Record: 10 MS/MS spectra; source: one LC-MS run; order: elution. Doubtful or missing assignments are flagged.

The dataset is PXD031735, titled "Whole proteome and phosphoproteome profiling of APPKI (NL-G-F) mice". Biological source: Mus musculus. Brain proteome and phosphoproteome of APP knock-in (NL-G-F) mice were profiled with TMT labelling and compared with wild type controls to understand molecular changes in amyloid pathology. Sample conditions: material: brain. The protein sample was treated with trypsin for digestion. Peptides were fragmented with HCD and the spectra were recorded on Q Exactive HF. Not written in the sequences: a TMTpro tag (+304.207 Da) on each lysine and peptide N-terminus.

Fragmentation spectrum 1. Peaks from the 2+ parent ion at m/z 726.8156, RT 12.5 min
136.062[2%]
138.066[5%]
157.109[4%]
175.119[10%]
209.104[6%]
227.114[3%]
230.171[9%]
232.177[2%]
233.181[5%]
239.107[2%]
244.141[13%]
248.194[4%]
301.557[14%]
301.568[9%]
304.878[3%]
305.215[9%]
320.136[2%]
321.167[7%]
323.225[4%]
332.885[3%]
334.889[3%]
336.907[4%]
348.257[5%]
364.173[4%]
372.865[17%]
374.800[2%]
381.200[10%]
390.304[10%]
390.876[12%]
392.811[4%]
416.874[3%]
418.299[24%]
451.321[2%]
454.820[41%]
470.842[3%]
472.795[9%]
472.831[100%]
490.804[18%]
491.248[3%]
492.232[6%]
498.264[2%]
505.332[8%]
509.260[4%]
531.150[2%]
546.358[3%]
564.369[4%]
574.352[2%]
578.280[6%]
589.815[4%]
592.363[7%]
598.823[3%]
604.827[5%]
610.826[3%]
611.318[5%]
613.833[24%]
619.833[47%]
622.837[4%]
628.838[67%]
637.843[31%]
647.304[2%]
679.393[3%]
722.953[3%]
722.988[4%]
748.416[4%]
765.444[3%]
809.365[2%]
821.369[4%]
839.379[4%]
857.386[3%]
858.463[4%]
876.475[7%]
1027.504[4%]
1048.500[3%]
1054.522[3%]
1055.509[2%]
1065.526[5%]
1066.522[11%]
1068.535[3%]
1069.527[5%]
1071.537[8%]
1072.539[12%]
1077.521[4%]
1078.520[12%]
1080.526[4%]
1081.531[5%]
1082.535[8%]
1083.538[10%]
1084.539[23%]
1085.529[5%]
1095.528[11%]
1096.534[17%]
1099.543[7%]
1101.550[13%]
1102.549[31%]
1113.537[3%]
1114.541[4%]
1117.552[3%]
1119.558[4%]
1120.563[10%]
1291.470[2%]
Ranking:
1. LSSSS[Phospho]QHS[Phospho]R: medium, 80%
2. LSSS[Phospho]SQHS[Phospho]R: very low, 5%
Neutral mass: 1451.617 Da
Peak labels under the best match: 418.299 b1, 244.141 y2-H3PO4, 390.304 a1, 175.119 y1, 381.200 y3-H3PO4, 305.215 cleaved tag, 505.332 b2, 592.363 b3, 876.475 b6-H3PO4, 748.416 b5-H3PO4, 564.369 a3, 509.260 y4-H3PO4, 157.109 y1-H2O, 679.393 b4, 574.352 b3-H2O

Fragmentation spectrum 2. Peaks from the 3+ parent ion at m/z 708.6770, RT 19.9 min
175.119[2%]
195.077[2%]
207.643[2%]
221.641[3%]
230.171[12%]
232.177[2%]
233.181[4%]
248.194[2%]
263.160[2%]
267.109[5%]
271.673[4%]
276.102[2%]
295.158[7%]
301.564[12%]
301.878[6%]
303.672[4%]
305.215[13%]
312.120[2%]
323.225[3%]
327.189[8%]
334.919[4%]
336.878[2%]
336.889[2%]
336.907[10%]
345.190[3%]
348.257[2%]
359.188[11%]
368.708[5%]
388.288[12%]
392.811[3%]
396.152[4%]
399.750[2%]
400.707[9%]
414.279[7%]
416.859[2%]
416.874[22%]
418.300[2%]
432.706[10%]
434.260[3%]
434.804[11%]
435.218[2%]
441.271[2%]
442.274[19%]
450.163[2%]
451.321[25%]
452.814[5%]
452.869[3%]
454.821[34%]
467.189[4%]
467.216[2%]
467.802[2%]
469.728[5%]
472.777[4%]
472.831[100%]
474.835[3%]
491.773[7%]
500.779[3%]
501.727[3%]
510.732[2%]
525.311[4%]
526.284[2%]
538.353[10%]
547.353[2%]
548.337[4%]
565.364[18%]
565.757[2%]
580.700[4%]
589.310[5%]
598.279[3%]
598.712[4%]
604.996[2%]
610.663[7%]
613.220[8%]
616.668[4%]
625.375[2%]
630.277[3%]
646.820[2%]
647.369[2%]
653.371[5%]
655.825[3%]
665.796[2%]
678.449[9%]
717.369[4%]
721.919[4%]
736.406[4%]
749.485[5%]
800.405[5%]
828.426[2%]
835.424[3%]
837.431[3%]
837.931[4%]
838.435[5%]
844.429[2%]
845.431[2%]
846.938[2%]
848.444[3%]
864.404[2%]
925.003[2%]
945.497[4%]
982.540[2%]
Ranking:
1. HM[Oxidation]QM[Oxidation]S[Phospho]SQEALNK: fairly high, 85%
2. HM[Oxidation]QM[Oxidation]SS[Phospho]QEALNK: very low, 15%
Monoisotopic mass: 2123.0038 Da | Precursor mass error: +2.5 ppm | Neutral mass: 2123.009 Da | Order taken from the database: S5-E8
Peak labels under the best match: 451.321 y1, 442.274 b1, 565.364 y2, 305.215 cleaved tag, 359.188 b3++, 432.706 b4++, 678.449 y3, 414.279 a1, 295.158 b2++, 589.310 b2, 800.405 b4-CH4SO, 749.485 y4, 653.371 b3-CH4SO, 548.337 y2-NH3, 525.311 b2-CH4SO, 717.369 b3, 221.641 b1++, 547.353 y2-H2O, 864.404 b4, 467.216 b5-H3PO4++, 510.732 b6-H3PO4++

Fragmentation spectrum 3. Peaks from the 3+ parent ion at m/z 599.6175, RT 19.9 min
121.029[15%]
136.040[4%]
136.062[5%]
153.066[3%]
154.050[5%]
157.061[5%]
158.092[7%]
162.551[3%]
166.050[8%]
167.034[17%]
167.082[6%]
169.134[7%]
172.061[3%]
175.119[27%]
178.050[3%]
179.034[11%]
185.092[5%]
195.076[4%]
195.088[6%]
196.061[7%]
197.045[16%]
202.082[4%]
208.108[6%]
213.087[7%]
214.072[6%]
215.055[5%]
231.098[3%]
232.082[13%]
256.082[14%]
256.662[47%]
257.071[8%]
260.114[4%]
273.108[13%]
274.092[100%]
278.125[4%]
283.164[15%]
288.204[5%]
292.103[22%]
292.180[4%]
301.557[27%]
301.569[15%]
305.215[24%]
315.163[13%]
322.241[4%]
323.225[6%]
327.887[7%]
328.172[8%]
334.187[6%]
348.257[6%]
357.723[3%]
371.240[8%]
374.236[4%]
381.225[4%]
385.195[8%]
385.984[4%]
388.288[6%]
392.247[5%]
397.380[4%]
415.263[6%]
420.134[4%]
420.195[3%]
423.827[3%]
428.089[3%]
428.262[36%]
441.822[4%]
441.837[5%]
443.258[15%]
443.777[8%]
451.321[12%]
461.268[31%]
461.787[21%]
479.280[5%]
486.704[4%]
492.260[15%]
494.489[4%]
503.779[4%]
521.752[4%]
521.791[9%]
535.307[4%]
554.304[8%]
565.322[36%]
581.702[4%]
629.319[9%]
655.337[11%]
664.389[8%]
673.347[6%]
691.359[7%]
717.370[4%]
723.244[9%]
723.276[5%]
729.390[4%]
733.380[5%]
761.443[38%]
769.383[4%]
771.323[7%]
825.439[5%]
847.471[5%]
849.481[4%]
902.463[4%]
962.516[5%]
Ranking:
1. SSPDNS[Phospho]PVHGM[Oxidation]LR: fairly high, 85%
2. SS[Phospho]PDNSPVHGM[Oxidation]LR: very low, 5%
Monoisotopic mass: 1795.8249 Da | Precursor mass error: +3.2 ppm | Neutral mass: 1795.831 Da | Order taken from the database: P3-D4, N5-S6, P7-V8, G10-M11
Peak labels under the best match: 761.443 y7-CH4SO, 428.262 y4-CH4SO, 565.322 y5-CH4SO, 461.268 b2-H2O, 175.119 y1, 305.215 cleaved tag, 492.260 y4, 283.164 y5-CH4SO++, 315.163 y5++, 629.319 y5, 664.389 y6-CH4SO, 371.240 y3-CH4SO, 691.359 b4, 158.092 y1-NH3, 673.347 b4-H2O, 392.247 b1, 479.280 b2, 288.204 y2, 825.439 y7

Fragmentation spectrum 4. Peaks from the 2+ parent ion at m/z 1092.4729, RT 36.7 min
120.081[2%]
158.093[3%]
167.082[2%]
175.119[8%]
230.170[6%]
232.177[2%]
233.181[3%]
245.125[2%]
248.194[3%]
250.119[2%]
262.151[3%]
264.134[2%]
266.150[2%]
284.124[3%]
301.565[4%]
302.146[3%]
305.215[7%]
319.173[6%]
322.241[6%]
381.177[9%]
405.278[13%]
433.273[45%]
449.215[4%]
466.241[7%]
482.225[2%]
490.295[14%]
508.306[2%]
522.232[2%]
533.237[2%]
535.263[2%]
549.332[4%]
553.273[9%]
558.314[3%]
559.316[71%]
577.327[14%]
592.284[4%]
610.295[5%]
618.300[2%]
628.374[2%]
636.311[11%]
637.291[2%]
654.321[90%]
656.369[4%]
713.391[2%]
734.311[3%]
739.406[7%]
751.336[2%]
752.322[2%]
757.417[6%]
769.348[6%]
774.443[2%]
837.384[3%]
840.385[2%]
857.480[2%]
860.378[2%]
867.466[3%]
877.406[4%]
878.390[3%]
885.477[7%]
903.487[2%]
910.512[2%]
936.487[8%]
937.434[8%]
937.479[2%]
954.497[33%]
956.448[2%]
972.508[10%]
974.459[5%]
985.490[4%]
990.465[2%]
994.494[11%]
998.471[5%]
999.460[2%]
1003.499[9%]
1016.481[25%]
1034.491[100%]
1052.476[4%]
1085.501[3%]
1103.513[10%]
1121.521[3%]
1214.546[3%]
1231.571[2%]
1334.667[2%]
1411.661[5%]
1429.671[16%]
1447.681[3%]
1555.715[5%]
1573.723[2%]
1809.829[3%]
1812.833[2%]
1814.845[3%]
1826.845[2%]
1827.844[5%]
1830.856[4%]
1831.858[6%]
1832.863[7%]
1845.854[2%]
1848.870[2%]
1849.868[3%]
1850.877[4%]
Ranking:
1. QGS[Phospho]PTQS[Phospho]PPADTSFGSR: fairly high, 95%
Monoisotopic mass: 2182.9258 Da | Precursor mass error: +2.5 ppm | Neutral mass: 2182.931 Da | Order taken from the database: S3-S7
Peak labels: 1034.491 y10, 654.321 y6, 559.316 b3-H3PO4, 433.273 b1, 1016.481 y10-H2O, 1429.671 y14-H3PO4, 490.295 b2, 405.278 a1, 636.311 y6-H2O, 1103.513 y11-H3PO4, 553.273 y5, 381.177 PPAD internal, 175.119 y1, 937.434 y9, 885.477 b6-H3PO4, 305.215 cleaved tag, 466.241 y4, 769.348 y7, 757.417 b5-H3PO4, 319.173 y3, 656.369 b4-H3PO4, 449.215 y4-NH3, 1052.476 b7-H3PO4, 302.146 y3-NH3, 262.151 y2, 837.384 b5-H2O, 284.124 PAD internal, 158.093 y1-NH3, 637.291 y6-NH3, 120.081 imm. F, 1231.571 y12-H3PO4, 751.336 y7-H2O, 840.385 y8, 752.322 y7-NH3, 482.225 PPADT internal, 535.263 y5-H2O, 245.125 y2-NH3, 266.150 PPA internal

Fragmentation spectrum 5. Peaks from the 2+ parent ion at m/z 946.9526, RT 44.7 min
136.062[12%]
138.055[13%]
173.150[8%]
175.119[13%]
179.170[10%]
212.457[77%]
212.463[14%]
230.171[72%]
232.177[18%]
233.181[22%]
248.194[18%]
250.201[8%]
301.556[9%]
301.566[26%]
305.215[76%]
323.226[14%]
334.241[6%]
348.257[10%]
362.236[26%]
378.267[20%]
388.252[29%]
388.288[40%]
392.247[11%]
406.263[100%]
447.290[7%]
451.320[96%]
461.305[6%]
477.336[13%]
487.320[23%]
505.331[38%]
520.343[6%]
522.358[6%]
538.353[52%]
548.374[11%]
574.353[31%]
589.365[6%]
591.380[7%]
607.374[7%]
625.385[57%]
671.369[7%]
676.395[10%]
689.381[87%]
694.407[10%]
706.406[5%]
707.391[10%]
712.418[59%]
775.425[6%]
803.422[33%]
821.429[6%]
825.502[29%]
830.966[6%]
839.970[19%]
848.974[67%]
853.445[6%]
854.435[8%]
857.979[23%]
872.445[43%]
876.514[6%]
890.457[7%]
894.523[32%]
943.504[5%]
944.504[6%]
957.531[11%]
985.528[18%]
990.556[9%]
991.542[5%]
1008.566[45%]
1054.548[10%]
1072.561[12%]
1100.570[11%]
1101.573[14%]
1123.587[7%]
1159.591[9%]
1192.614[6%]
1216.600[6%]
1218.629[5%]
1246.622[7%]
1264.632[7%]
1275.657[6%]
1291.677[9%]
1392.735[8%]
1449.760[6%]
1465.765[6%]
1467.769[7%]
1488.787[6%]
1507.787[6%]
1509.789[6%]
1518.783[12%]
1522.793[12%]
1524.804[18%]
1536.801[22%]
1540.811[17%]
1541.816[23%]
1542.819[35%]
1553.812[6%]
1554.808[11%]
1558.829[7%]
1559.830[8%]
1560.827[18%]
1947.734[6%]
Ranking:
1. TVS[Phospho]DNS[Phospho]LSSSK: high, 98%
Monoisotopic mass: 1891.8827 Da | Precursor mass error: +4.2 ppm | Neutral mass: 1891.891 Da | Order taken from the database: S3-S6
Peak labels: 406.263 b1, 451.320 y1, 689.381 b4-H3PO4, 305.215 cleaved tag, 712.418 y4, 625.385 y3, 538.353 y2, 1008.566 y7-H3PO4, 505.331 b2, 803.422 b5-H3PO4, 894.523 y6-H3PO4, 574.353 b3-H3PO4, 825.502 y5, 487.320 b2-H2O, 378.267 a1, 477.336 a2, 694.407 y4-H2O, 1123.587 y8-H3PO4, 607.374 y3-H2O, 520.343 y2-H2O

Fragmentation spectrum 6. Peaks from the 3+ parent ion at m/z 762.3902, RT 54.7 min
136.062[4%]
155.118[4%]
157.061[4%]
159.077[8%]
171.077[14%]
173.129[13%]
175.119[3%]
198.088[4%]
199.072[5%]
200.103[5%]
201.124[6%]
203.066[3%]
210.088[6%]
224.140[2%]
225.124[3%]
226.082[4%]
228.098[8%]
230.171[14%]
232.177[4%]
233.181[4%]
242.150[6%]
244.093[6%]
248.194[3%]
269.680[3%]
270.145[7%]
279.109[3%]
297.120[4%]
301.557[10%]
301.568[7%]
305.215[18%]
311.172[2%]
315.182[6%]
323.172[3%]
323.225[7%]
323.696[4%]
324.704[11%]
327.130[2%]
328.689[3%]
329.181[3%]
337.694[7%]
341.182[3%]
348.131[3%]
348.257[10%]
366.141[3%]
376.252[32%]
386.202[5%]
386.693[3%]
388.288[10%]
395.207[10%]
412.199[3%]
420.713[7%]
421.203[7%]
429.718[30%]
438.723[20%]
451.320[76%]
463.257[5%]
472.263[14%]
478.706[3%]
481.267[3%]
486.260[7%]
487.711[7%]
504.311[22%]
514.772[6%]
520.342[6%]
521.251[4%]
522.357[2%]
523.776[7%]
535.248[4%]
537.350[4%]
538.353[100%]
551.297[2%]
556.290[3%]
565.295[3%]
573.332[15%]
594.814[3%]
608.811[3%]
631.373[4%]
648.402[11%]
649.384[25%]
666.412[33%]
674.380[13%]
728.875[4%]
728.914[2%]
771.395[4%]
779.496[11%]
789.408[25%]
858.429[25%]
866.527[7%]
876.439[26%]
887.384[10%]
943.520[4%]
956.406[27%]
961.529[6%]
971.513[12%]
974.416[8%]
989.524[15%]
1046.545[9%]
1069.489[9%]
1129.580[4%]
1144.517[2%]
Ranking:
1. AQS[Phospho]TDSLGTSSSLQSK: fairly high, 90%
2. AQST[Phospho]DSLGTSSSLQSK: very low, 10%
Monoisotopic mass: 2284.1445 Da | Precursor mass error: +1.9 ppm | Neutral mass: 2284.149 Da | Order taken from the database: S3-D5, L7-G8, T9-S11
Peak labels under the best match: 538.353 y2, 451.320 y1, 666.412 y3, 376.252 b1, 956.406 b6-H2O, 876.439 b6-H3PO4, 649.384 y3-NH3, 789.408 b5-H3PO4, 504.311 b2, 305.215 cleaved tag, 989.524 b7-H3PO4, 573.332 b3-H3PO4, 674.380 b4-H3PO4, 173.129 SL-CO internal, 648.402 y3-H2O, 324.704 y3-H2O++, 779.496 y4, 887.384 b5, 348.257 a1, 1046.545 b8-H3PO4, 1069.489 b7-H2O, 159.077 GT internal, 974.416 b6, 866.527 y5, 201.124 SL internal, 520.342 y2-H2O, 242.150 LQ internal, 329.181 SLQ internal, 269.680 y2++, 203.066 DS internal, 1144.517 b8, 311.172 SLQ-H2O internal

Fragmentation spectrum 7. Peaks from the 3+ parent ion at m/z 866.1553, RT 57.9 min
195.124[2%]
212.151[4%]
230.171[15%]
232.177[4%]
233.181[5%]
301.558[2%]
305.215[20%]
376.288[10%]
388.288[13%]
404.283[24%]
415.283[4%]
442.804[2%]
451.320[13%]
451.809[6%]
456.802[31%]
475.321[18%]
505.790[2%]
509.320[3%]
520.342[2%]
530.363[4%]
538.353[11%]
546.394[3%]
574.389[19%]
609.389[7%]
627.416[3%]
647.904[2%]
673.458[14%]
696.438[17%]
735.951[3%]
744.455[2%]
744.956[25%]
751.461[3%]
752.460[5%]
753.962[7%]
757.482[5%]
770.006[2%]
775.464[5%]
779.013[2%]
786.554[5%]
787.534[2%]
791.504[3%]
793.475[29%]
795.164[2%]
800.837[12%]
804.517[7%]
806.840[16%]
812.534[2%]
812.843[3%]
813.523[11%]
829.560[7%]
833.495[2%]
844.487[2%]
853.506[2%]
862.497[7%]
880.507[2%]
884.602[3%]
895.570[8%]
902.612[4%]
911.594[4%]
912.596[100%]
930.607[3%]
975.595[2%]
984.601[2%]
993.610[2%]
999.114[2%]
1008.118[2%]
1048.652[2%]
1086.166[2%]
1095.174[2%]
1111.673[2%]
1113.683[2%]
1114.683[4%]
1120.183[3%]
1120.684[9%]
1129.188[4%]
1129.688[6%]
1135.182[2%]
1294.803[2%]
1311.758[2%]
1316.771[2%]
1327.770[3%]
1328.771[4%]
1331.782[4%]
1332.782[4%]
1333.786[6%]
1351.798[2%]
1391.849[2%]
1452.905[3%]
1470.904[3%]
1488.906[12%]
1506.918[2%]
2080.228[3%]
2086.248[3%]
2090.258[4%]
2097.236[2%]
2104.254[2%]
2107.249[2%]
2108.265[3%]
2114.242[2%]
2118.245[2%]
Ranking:
1. VAVVRT[Phospho]PPKS[Phospho]PSASK: high, 99%
Monoisotopic mass: 2595.4372 Da | Precursor mass error: +2.6 ppm | Neutral mass: 2595.444 Da | Order taken from the database: P7-S10, P11-S12
Peak labels: 912.596 b6-H3PO4, 456.802 b6-H3PO4++, 793.475 y5, 744.956 y9-H3PO4++, 404.283 b1, 305.215 cleaved tag, 574.389 b3, 475.321 b2, 673.458 b4, 451.320 y1, 1488.906 y9-H3PO4, 538.353 y2, 376.288 a1, 609.389 y3, 862.497 y6-H3PO4, 829.560 b5, 775.464 y5-H2O, 415.283 b5++, 530.363 PK internal, 627.416 PPK internal, 546.394 a3, 505.790 b6++, 770.006 b9-H3PO4++, 647.904 y7-H3PO4++, 812.534 b5-NH3, 1294.803 y7-H3PO4, 833.495 p-H3PO4+++, 520.342 y2-H2O, 1391.849 y8-H3PO4, 853.506 b10-H3PO4++

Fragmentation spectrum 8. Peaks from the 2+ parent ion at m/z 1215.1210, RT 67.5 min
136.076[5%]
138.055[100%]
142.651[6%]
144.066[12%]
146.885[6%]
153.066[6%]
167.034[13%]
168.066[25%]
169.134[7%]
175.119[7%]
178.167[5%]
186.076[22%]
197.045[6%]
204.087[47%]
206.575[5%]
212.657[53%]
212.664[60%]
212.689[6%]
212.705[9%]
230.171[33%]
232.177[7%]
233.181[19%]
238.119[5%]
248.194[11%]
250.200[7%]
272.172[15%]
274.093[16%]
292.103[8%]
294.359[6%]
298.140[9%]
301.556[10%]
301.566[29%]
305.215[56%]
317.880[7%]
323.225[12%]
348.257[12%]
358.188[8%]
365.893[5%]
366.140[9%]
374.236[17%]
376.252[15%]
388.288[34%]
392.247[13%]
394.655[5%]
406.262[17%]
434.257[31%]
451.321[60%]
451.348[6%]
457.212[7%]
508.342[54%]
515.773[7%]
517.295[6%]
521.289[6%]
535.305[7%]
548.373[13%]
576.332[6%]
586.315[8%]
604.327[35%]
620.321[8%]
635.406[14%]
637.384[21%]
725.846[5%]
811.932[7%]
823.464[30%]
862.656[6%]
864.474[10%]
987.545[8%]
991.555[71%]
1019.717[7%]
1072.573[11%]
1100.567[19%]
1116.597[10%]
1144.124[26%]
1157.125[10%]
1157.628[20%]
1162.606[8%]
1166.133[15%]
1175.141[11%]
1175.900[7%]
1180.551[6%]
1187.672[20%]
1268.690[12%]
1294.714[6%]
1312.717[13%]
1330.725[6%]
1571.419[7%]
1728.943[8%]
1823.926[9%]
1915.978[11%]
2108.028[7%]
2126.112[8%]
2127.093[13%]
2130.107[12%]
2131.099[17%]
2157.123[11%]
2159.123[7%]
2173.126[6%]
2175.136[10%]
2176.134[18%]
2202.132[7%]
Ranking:
1. ETS[Phospho]PTRGEPVPAWEGK: high, 98%
Monoisotopic mass: 2428.2285 Da | Precursor mass error: -0.4 ppm | Neutral mass: 2428.227 Da | Order taken from the database: P4-E8, P9-V10, P11-A12
Peak labels: 991.555 y6, 451.321 y1, 305.215 cleaved tag, 508.342 y2, 604.327 b3-H3PO4, 434.257 b1, 823.464 y4, 637.384 y3, 1187.672 y8, 406.262 a1, 1166.133 p-H3PO4++, 864.474 y13++, 1823.926 b14-H3PO4, 535.305 b2, 517.295 b2-H2O

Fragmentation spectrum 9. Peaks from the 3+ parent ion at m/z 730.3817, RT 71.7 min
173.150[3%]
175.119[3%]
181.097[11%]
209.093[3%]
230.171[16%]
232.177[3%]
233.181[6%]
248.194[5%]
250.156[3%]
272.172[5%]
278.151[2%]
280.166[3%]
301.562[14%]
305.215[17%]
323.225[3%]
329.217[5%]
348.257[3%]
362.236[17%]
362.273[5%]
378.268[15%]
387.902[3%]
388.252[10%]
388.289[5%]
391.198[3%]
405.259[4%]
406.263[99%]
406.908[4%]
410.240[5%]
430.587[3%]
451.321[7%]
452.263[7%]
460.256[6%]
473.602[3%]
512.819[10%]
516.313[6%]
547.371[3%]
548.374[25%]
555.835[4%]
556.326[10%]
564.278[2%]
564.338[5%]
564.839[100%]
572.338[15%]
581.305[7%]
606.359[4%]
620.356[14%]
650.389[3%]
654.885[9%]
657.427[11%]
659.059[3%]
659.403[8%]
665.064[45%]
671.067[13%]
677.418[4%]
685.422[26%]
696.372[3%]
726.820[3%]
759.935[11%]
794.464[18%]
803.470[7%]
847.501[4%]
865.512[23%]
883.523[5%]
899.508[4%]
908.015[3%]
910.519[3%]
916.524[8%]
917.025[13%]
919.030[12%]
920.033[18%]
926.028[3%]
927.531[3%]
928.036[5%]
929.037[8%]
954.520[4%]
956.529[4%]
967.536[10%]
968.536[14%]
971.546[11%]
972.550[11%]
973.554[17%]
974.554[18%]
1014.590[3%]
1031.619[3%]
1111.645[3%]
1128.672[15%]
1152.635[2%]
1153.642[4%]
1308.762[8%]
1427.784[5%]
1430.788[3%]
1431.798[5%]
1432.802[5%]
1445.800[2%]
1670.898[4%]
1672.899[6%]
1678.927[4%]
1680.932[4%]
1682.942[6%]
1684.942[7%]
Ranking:
1. TPS[Phospho]LPT[Phospho]PPTREPK: fairly high, 85%
2. T[Phospho]PSLPT[Phospho]PPTREPK: very low, 15%
Monoisotopic mass: 2188.1191 Da | Precursor mass error: +1.9 ppm | Neutral mass: 2188.123 Da | Order taken from the database: P2-T6, P8-R10
Peak labels under the best match: 564.839 y7++, 406.263 b1, 685.422 b4-H3PO4, 548.374 y2, 305.215 cleaved tag, 572.338 b3-H3PO4, 1128.672 y7, 378.268 a1, 556.326 y7-NH3++, 654.885 y9-H3PO4++, 1308.762 y9-H3PO4, 659.403 y3-H2O, 452.263 PPTR internal, 451.321 y1, 581.305 PPTRE internal, 516.313 y6++, 555.835 y7-H2O++, 606.359 y8-H3PO4++, 677.418 y3, 1014.590 y6-NH3, 1031.619 y6, 1111.645 y7-NH3

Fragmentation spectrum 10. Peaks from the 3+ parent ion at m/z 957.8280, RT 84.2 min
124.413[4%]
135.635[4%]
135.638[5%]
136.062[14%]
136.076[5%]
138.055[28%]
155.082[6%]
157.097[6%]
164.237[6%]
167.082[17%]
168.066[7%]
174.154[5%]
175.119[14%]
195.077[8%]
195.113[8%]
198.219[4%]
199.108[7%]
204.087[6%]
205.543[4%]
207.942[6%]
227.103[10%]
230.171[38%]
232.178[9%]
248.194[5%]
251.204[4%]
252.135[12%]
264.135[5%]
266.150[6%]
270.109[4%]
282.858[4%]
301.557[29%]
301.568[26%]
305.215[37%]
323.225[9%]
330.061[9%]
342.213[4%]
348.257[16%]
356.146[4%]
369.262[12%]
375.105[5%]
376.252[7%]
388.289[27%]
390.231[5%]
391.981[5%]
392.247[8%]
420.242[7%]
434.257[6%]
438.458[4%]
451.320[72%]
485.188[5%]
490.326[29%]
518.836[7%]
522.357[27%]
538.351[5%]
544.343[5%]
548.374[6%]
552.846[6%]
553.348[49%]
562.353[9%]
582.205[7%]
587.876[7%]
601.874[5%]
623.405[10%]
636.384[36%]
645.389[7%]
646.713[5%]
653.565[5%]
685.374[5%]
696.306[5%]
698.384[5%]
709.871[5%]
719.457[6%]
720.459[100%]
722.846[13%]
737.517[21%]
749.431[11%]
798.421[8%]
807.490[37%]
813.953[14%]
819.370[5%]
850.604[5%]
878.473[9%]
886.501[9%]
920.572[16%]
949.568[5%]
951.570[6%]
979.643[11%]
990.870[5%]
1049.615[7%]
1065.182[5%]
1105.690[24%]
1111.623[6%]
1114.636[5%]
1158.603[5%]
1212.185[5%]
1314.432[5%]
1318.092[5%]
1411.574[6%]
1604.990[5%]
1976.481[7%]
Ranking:
1. KLEGS[Phospho]PS[Phospho]PEEELSPTAK: high, 99%
Monoisotopic mass: 2870.4537 Da | Precursor mass error: +2.9 ppm | Neutral mass: 2870.462 Da | Order taken from the database: S5-E10
Peak labels: 720.459 y4, 451.320 y1, 553.348 b5-H3PO4++, 807.490 y5, 305.215 cleaved tag, 490.326 b3++, 522.357 y2, 1105.690 b5-H3PO4, 737.517 b1, 920.572 y6, 369.262 b1++, 979.643 b3, 623.405 y3, 798.421 b9-H3PO4++, 518.836 b4++, 1049.615 y7, 685.374 b7-H3PO4++, 850.604 b2, 485.188 PEEE internal, 601.874 b6-H3PO4++, 356.146 PEE internal